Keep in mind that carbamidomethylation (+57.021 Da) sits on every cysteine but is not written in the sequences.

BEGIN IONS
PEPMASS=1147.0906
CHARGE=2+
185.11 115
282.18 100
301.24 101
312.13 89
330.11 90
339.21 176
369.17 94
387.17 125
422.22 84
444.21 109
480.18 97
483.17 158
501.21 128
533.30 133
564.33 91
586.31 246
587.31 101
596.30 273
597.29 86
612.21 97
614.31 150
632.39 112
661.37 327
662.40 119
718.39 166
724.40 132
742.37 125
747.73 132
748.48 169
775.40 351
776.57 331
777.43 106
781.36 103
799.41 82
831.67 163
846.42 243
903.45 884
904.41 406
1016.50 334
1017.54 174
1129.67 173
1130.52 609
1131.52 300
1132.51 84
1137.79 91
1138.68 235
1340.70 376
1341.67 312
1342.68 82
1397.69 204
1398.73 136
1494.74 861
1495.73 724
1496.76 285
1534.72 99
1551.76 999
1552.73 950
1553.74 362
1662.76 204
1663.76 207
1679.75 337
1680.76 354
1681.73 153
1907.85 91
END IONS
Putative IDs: {"GPMTGGIQGPGPINIGAGGPPQGPR[Label:13C(6)15N(4)]": "confident, 99%"}
Mods: a heavy SILAC label on R25
Mass error: -0.3 ppm
From protein: Cleavage stimulation factor subunit 2 tau variant (CSTF2T, Q9H0L4)
Residues: 469-493
Protein's organism: Homo sapiens
Order taken from the database: G1-T4, P12-I13, P21-Q22
Assignments: [(1551.76, "y(17)+"), (1552.73, "y(17)+ 13C"), (903.45, "y(10)+"), (1494.74, "y(16)+"), (1495.73, "y(16)+ 13C"), (1130.52, "y(12)+"), (904.41, "y(10)+ 13C"), (1340.70, "y(14)+"), (1680.76, "y(18)+ 13C"), (775.40, "y(8)+"), (1679.75, "y(18)+"), (1016.50, "y(11)+"), (661.37, "y(6)+"), (1341.67, "y(14)+ 13C"), (1131.52, "y(12)+ 13C"), (596.30, "b(7)-H2O+"), (586.31, "a(7)+"), (846.42, "y(9)+"), (1663.76, "y(18)-NH3+ 13C"), (1397.69, "y(15)+"), (1662.76, "y(18)-NH3+"), (339.21, "y(3)+"), (1017.54, "y(11)+ 13C"), (718.39, "y(7)+"), (483.17, "b(6)-H2O+"), (614.31, "b(7)+"), (1398.73, "y(15)+ 13C"), (724.40, "b(8)-H2O+"), (501.21, "b(6)+"), (742.37, "b(8)+"), (387.17, "b(4)+"), (662.40, "y(6)+ 13C"), (185.11, "y(1)+"), (444.21, "b(5)+"), (781.36, "b(9)-H2O+"), (282.18, "y(2)+"), (1534.72, "y(17)-NH3+"), (369.17, "b(4)-H2O+"), (564.33, "y(5)+"), (597.29, "b(7)-H2O+ 13C"), (799.41, "b(9)+")]

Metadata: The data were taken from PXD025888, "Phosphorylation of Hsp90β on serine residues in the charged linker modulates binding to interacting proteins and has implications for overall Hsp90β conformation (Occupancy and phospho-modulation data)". The sample was taken from Homo sapiens. The peptides were measured on Orbitrap Fusion. Fragment tolerance: 0.5 m/z.